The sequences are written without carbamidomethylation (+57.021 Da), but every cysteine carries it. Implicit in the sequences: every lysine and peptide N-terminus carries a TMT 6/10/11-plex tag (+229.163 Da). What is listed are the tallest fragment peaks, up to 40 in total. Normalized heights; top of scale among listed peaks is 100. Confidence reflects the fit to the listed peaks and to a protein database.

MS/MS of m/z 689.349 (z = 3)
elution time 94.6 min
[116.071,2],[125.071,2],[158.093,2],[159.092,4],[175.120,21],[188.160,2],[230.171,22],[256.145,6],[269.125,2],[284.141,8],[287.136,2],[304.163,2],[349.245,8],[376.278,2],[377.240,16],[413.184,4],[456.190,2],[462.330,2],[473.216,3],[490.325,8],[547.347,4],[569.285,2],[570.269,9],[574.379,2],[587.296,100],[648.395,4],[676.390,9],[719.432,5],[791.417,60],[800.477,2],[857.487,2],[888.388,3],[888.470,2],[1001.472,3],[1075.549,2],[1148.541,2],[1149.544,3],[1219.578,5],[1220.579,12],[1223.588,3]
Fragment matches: y1 +R (175.12); y7 (857.49); y1-NH3 (158.09); imm. W (159.09); tag ion (230.17)
Possible peptides:
1) EWM[Oxidation]M[Oxidation]EQINVVEQLR (0.60)
2) none of these (0.40)
Neutral mass: 2065.025 Da
Probable second peptide in the scan: FLGEDPWER/2 at m/z 689.36, with y2 (304.16); b2 (490.33); b3 (547.35); y4 (587.30); b4 (676.39); b5 (791.42); y7 (888.39); b6 (888.47); y8 (1001.47)

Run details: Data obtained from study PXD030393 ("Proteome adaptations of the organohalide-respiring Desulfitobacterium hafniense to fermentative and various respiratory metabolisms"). Taxon: Desulfitobacterium hafniense DCB-2. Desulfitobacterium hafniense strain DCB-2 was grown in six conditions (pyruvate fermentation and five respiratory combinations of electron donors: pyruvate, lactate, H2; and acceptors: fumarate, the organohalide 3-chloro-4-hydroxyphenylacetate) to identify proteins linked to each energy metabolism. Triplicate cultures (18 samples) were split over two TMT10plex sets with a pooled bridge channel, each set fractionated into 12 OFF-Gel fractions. Experimental condition: strain: DCB-2; material: cells; extract: OFF-Gel peptide fraction; fraction: 01. The protein sample was treated with trypsin for digestion. Note that the data were acquired on Orbitrap Fusion Lumos with HCD fragmentation.